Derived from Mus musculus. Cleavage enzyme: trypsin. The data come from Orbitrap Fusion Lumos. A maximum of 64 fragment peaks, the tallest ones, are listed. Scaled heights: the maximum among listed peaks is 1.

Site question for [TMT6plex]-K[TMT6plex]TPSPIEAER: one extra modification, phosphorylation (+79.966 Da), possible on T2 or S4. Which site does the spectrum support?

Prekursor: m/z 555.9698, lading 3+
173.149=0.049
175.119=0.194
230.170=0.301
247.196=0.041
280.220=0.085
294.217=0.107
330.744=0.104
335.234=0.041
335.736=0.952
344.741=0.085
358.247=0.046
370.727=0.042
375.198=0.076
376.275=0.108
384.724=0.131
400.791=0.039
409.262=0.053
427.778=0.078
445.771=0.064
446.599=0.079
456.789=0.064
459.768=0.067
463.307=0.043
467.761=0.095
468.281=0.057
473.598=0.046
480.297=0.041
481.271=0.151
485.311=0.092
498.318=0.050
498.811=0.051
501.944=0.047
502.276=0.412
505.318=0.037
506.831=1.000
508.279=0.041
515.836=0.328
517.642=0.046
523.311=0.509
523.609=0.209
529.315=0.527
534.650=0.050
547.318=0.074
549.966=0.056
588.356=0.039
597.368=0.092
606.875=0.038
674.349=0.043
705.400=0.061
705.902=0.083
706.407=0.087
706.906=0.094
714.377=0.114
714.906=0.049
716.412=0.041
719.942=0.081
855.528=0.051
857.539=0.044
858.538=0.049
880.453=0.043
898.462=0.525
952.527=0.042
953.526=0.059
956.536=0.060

Supporting ion data: b2 2+ at 384.724 and y8 at 898.462. Fit: T2, not S4. The location is T2: [TMT6plex]-K[TMT6plex]T[Phospho]PSPIEAER.

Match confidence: 0.98
Annotation: 335.74 is b2-H3PO4 2+, 898.46 is y8, 523.31 is parent-H3PO4 3+, 230.17 is cleaved tag, 175.12 is y1, 384.72 is b2 2+, 714.38 is y6, 294.22 is b1 2+, 467.76 is b4-H2O 2+, 597.37 is b7-H3PO4 2+, 427.78 is b4-H3PO4 2+, 375.20 is y3, 549.97 is parent-H2O 3+, 880.45 is y8-H2O, 952.53 is b4